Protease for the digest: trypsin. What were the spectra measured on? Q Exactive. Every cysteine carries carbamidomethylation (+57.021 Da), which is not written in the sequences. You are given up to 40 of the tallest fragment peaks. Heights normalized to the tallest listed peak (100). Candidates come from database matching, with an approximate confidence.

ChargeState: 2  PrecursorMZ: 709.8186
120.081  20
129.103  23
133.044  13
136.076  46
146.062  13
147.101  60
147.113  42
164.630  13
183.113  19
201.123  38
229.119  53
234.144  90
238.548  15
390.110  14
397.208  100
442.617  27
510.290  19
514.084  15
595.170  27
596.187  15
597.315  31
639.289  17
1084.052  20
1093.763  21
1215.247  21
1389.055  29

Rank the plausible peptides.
{"IDGCNDFSIYSK": 0.99}

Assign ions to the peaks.
- immonium F, 120.081
- y1-H2O, 129.103
- immonium C(cam), 133.044
- immonium Y, 136.076
- y1, 147.113
- a2, 201.123
- b2, 229.119
- y2, 234.144
- CND internal, 390.110
- y3, 397.208
- y4, 510.290
- y5, 597.315